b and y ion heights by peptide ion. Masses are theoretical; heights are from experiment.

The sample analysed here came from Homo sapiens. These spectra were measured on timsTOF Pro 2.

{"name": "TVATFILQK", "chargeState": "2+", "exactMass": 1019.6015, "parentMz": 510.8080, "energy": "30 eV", "peak_list": [[820.493,999,"y_7"],[388.255,815,"y_3"],[749.456,785,"y_6"],[648.408,571,"y_5"],[275.171,529,"y_2"],[501.340,268,"y_4"],[272.160,214,"b_3"],[919.561,214,"y_8"],[520.277,202,"b_5"],[373.208,161,"b_4"]]}

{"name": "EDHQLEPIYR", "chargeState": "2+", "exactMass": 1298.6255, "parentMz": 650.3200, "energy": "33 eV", "peak_list": [[548.319,999,"y_4"],[623.278,999,"b_5"],[677.362,976,"y_5"],[752.321,726,"b_6"],[790.446,681,"y_6"],[918.504,250,"y_7"],[510.194,227,"b_4"]]}

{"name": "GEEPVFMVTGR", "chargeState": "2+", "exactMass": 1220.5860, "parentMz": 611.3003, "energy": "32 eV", "peak_list": [[563.297,999,"y_5"],[432.257,706,"y_4"],[710.365,698,"y_6"],[659.304,448,"b_6"],[809.434,431,"y_7"],[333.188,310,"y_3"],[413.167,284,"b_4"],[906.487,241,"y_8"],[316.114,224,"b_3"],[512.235,181,"b_5"]]}